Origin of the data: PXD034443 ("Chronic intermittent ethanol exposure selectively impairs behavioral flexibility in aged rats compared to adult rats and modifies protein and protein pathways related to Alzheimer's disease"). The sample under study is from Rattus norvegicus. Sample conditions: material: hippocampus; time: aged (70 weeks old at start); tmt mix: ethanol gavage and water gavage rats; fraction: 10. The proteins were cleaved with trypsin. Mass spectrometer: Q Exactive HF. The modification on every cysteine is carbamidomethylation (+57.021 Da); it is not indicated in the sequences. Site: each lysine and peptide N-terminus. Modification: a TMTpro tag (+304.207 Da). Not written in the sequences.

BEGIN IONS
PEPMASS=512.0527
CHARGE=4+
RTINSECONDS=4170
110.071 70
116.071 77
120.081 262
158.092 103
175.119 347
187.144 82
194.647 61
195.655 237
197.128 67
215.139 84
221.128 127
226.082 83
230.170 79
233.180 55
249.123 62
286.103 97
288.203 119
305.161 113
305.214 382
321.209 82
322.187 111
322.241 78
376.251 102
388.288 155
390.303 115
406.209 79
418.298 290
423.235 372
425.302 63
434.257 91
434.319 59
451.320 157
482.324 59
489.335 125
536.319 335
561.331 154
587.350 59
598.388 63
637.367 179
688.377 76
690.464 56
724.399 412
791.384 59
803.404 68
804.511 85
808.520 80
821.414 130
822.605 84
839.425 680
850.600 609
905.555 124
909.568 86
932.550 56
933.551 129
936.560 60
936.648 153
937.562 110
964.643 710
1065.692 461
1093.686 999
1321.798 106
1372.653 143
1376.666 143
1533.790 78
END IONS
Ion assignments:
  175.119 y1 +R
  322.187 y2 +F
  423.235 y3 +T
  536.319 y4 +L
  637.367 y5 +T
  724.399 y6 +S
  839.425 y7 +D
  418.298 b1 +I
  850.600 b2 +K
  964.643 b3 +N
  1093.686 b4 +E
  1321.798 b6 +ID
  158.092 y1-NH3
  305.161 y2-NH3
  406.209 y3-NH3
  821.414 y7-H2O
  390.303 a1
  822.605 a2
  936.648 a3
  1065.692 a4
  187.144 internal TL-CO
  197.128 internal TL-H2O
  215.139 internal TL
  221.128 internal TF-CO
  249.123 internal TF
  120.081 imm F
  305.214 cleaved tag
Best match: IKNEIDSTLTFR
Estimated probability: 0.99
Other contenders: n/a
PTMs: only the fixed ones | Molecular formula: C79[13C]14H155N19[15N]4O27 | Calculated mass: 2044.1814 Da | Intensity explained: 68% | Precursor neutral mass: 2044.182 Da | Order not shown by the fragments: none